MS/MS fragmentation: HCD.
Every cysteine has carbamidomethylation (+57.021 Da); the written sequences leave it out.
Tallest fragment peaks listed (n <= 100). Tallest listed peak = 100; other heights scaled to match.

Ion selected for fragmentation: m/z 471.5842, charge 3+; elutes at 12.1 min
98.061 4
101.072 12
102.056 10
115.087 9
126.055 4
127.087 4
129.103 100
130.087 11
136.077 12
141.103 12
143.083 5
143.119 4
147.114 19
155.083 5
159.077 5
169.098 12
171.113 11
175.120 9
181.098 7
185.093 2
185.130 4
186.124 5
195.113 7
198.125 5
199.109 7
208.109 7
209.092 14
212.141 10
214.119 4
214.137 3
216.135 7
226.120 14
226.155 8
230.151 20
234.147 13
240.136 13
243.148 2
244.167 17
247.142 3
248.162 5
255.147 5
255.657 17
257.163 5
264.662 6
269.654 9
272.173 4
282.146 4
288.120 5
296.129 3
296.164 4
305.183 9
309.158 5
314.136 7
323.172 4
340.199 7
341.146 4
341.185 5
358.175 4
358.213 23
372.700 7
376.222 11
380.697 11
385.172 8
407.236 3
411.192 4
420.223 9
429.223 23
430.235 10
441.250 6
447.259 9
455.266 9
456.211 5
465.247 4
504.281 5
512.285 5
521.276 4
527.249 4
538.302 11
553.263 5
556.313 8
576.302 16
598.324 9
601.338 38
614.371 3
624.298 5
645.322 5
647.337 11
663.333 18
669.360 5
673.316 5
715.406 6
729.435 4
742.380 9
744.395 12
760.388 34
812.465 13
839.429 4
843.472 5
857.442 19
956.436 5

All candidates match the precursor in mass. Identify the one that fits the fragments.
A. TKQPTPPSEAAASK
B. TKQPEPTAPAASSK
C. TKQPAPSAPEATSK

Option A, TKQPTPPSEAAASK. Counting the matched b and y ions gives 15 for A, 6 for B and 5 for C.

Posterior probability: 99%
Peak identities:
129.103 → y1-H2O
760.388 → y8
358.213 → b3
429.223 → y9(2+)
230.151 → b2
857.442 → y9
147.114 → y1
663.333 → y7
576.302 → y6
234.147 → y2
101.072 → immonium Q
380.697 → y8(2+)
538.302 → b5-H2O
130.087 → y1-NH3
376.222 → y4
430.235 → y5-NH3
212.141 → b2-H2O
102.056 → immonium E
455.266 → b4
447.259 → y5
742.380 → y8-H2O
305.183 → y3
420.223 → y9-H2O(2+)
269.654 → b5-H2O(2+)
556.313 → b5
385.172 → internal PSEA
340.199 → b3-H2O
216.135 → y2-H2O
314.136 → internal PSE
553.263 → internal PPSEAA
288.120 → internal SEA
456.211 → internal PSEAA
341.185 → b3-NH3
645.322 → y7-H2O
411.192 → internal PPSE
839.429 → y9-H2O
282.146 → internal PPS
296.164 → internal PTP
527.249 → internal PSEAAA
Probably mixed in: VNKPPYPK/2 at m/z 471.78, with b2 214.119, y2 244.167, y4 504.281, y5 601.338, y6 729.435, y7 843.472